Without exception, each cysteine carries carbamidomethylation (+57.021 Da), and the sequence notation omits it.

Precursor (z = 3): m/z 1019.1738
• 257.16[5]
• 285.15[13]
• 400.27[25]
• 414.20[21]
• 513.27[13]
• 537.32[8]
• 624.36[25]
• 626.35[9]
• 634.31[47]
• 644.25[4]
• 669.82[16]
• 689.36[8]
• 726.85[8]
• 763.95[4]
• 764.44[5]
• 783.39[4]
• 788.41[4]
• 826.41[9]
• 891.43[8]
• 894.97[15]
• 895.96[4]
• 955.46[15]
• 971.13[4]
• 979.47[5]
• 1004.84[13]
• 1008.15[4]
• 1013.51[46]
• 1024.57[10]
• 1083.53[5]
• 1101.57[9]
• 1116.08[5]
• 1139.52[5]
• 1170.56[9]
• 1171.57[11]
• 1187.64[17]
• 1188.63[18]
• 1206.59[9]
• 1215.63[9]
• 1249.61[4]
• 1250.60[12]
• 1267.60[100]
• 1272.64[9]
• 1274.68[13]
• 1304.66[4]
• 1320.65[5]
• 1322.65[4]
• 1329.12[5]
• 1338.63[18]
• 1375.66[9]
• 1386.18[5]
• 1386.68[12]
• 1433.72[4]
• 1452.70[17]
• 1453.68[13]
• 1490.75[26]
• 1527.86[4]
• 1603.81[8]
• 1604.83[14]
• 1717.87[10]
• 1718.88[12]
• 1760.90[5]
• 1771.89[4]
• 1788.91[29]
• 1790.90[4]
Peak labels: 400.27: y3, 537.32: y4, 624.36: y5, 826.41: y7, 955.46: y8, 1083.53: y9, 1170.56: y10, 1267.60: y11, 634.31: y11++, 1338.63: y12, 669.82: y12++, 1452.70: y13, 726.85: y13++, 783.39: y14++, 891.43: y16++, 1386.18: y24++, 285.15: b3, 414.20: b4, 513.27: b5, 626.35: b6, 1024.57: b9, 1187.64: b10, 1274.68: b11, 1490.75: b13, 1603.81: b14, 1717.87: b15, 1788.91: b16, 894.97: b16++, 1249.61: y11-H2O, 1250.60: y11-NH3, 1320.65: y12-H2O, 1206.59: y21-H2O++, 1433.72: y25-H2O++, 1771.89: b16-NH3, 257.16: a3, 1013.51: p-NH3+++, 644.25: internal PSQESD, 1171.57: y10 isotope, 1386.68: y24++ isotope, 1718.88: b15 isotope
Ranking:
#1 (+43.01)-GAIEVLIREYSSELNAPSQESDSHPRK (very high, 99%)
Calculated monoisotopic mass: 3054.5007 Da | Precursor mass error: -0.4 ppm | Share of listed intensity explained: 79% | Bond coverage: 18 of 26 | From protein: RNA-binding protein 25 (RBM25, P49756) | Position in protein: 209-235 | Observed mass: 3054.500 Da

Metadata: In terms of species, the sample is from Homo sapiens. Sample details: strain: U2OS; treatment: hydroxyurea; time: 24 h; extract: His10-SUMO-2 conjugate purification (denaturing). Proteins were subjected to digestion with trypsin. The experiment used HCD for fragmentation.